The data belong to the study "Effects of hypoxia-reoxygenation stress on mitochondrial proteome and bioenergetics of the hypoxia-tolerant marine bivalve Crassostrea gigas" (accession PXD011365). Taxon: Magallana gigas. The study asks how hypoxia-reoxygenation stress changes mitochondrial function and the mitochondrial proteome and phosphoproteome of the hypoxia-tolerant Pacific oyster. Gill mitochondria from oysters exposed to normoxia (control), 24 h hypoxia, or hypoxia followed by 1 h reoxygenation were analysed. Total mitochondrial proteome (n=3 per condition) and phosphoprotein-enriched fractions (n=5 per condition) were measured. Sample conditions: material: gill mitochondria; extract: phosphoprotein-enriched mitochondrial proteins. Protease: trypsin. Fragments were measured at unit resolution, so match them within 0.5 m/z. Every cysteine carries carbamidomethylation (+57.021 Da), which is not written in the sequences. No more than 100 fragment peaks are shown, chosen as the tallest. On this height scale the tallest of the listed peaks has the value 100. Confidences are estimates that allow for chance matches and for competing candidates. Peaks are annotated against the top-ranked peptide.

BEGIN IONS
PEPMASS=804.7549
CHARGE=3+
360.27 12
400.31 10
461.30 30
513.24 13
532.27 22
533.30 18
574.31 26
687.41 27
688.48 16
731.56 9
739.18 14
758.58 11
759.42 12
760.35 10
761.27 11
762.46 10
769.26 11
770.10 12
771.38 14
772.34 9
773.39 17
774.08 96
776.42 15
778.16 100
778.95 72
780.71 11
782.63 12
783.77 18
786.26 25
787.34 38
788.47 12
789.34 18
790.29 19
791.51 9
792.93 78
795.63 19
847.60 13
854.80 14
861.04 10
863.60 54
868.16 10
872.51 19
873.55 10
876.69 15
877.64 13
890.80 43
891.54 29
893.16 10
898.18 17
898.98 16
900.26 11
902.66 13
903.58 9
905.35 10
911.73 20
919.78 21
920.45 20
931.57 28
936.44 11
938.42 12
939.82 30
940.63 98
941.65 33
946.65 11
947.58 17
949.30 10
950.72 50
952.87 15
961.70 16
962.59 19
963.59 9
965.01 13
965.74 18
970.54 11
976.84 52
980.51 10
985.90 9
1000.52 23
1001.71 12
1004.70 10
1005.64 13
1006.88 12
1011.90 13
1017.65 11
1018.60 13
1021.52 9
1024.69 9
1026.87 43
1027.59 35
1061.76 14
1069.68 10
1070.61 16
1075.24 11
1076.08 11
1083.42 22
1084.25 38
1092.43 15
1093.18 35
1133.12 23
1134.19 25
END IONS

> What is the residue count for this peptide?
21 amino acid residues.

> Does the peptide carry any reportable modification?
None to report.

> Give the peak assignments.
b15++ 863.60, b17++ 976.84, y16++ 950.72, b18++ 1026.87, b19++ 1084.25, y4+ 461.30, y6+ 687.41, y5+ 574.31, y9+ 1000.52, b9+ 1083.42, y8+ 872.51, b7+ 789.34, b5+ 513.24, y3+ 360.27, y9+ M+1 1001.71, y7+ 758.58, b8+ 936.44, y8+ M+1 873.55

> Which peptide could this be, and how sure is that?
DINGIFEFFDTLQNALLTNVK
Match probability: 99%

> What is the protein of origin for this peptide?
Uncharacterized protein (A0A8W8MC12), residues 525 to 545; number of other genes with the same peptide: 9.

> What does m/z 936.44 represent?
The ion observed at m/z 936.44 is b8+. It represents the first 8 residues (DINGIFEF), charge 1+.

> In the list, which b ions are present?
b5, b7, b8, b9, b15, b17, b18 and b19.

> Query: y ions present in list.
y3, y4, y5, y6, y7, y8, y9 and y16.